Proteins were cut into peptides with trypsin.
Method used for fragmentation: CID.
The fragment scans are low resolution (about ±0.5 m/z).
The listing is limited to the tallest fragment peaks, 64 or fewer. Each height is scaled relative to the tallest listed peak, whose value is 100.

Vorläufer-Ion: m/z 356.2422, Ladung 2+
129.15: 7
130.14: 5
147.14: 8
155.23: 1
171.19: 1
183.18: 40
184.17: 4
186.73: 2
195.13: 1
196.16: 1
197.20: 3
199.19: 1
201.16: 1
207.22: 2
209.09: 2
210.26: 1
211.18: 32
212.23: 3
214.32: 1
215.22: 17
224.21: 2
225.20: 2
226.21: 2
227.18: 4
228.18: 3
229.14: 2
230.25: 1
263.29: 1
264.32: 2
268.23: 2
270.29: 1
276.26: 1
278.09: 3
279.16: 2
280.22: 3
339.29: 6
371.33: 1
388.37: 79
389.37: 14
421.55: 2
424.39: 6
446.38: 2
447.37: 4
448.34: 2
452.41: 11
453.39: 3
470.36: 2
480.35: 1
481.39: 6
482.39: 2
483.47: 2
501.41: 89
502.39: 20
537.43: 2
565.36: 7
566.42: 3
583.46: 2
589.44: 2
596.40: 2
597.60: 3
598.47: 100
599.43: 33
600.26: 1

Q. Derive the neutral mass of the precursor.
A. Mass (neutral) 710.470 Da, computed as (m/z − 1.00728) × 2.

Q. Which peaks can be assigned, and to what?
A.
129.15: y1-H2O
147.14: y1
183.18: a2
211.18: b2
388.37: y4
389.37: y4+i
424.39: a5
452.41: b5
453.39: b5+i
501.41: y5
502.39: y5+i
537.43: a6
565.36: b6
566.42: b6+i
598.47: y6
599.43: y6+i

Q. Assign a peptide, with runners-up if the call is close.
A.
1. LPIGAIK, probability 98%

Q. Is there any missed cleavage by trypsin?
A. Zero missed sites.

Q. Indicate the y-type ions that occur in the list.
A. y1, y4, y5 and y6.